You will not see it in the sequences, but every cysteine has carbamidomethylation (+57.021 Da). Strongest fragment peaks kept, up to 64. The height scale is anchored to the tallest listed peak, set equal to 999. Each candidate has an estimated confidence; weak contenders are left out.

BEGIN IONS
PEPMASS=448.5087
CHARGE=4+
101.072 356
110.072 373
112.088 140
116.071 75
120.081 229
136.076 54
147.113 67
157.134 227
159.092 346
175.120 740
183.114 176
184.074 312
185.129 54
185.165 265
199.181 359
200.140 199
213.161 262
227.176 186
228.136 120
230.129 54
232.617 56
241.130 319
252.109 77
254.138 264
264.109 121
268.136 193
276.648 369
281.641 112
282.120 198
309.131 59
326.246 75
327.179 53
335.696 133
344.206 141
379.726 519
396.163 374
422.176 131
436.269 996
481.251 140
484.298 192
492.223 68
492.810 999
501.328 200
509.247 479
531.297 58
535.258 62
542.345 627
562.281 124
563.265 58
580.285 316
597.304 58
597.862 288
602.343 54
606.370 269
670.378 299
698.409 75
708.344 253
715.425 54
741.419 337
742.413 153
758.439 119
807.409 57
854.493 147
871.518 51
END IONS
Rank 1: SGHNLAQVLLAWGLRR
Match confidence: 0.99
Elemental formula: C80H131N27O20; Mass error: -0.4 ppm; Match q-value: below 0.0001; From protein: Gld1 (gcy-1, Q7S3U4); Location: 251-266; Observed mass: 1790.006 Da
Fragment ions: y8 2+ (492.810), y7 2+ (436.269), y1 (175.120), y9 2+ (542.345), y6 2+ (379.726), b5 (509.247), b4 (396.163), H immonium (110.072), int. LL-CO (199.181), Q immonium (101.072), W immonium (159.092), y6-NH3 (741.419), b6 (580.285), y5-NH3 (670.378), y10-NH3 2+ (597.862), y10 2+ (606.370), int. VL-CO (185.165), int. VL (213.161), b7 (708.344), int. LA-CO (157.134), y4 (501.328), int. NL-CO (200.140), b3 (282.120), y4-NH3 (484.298), int. LL (227.176), y7-NH3 (854.493), y5 2+ (344.206), a5 (481.251), R-NH3 immonium (112.088), y5-NH3 2+ (335.696), b6-H2O (562.281), b3-H2O (264.109), int. NL (228.136), y6 (758.439), b6-H2O 2+ (281.641), int. HN (252.109), int. VLL (326.246), b5-NH3 (492.223), int. GHN (309.131), b6-NH3 (563.265), b8 (807.409), int. LA (185.129), y7 (871.518)

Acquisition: Sample species: Neurospora crassa. For digestion, trypsin was used. Mass spectrometer used: Q Exactive.